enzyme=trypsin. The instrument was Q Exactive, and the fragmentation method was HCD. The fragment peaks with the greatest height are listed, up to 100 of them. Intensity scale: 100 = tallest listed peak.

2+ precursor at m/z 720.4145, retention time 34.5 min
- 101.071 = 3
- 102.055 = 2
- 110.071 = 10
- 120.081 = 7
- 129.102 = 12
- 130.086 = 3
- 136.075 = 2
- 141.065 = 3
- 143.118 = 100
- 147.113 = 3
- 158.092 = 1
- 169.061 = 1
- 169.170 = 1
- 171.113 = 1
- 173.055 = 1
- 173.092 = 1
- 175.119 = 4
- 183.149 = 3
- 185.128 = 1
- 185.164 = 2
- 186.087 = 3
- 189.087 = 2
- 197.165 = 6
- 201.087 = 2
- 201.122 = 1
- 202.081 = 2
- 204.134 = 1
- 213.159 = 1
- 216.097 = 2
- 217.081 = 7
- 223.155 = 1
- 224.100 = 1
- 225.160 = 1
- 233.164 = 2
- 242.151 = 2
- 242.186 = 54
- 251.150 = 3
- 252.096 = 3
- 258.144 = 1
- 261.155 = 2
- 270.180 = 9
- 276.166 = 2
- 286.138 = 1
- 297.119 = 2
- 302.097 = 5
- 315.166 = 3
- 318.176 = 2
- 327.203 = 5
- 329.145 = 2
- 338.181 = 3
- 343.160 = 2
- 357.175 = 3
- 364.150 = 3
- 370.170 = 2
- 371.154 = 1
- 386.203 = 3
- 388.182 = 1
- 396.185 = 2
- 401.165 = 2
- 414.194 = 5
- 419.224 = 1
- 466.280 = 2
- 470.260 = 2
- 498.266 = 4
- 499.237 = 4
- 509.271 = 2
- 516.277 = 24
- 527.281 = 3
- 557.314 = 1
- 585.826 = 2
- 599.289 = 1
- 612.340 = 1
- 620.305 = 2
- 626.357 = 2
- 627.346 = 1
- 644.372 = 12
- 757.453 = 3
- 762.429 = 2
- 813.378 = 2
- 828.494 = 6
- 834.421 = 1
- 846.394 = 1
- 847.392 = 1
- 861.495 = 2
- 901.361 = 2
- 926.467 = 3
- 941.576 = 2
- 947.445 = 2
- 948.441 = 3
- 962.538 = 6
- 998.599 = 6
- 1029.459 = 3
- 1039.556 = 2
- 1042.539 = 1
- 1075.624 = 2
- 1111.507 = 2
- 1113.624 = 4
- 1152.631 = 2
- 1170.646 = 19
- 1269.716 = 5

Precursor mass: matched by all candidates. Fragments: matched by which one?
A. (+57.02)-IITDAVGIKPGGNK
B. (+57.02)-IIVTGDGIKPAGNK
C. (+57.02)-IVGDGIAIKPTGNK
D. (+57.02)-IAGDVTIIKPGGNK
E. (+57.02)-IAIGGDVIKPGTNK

The answer is (+57.02)-IVGDGIAIKPTGNK, option C.

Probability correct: 85%
Fragment matches: y1-H2O 129.102 | y1-NH3 130.086 | a1 143.118 | y1 147.113 | b1 171.113 | internal-GD 173.055 | internal-IA 185.128 | internal-GIA 242.151 | a2 242.186 | y2 261.155 | b2 270.180 | internal-DGI 286.138 | y3 318.176 | b3 327.203 | internal-VGDG 329.145 | internal-GDGI 343.160 | internal-DGIA 357.175 | internal-PTGN 370.170 | y4 419.224 | y5-H2O 498.266 | y5 516.277 | y11++ 557.314 | y12++ 585.826 | b6 612.340 | y6-H2O 626.357 | y6-NH3 627.346 | y6 644.372 | y7 757.453 | y8 828.494 | y9 941.576 | y10 998.599 | y11 1113.624 | y12-H2O 1152.631 | y12 1170.646 | y13 1269.716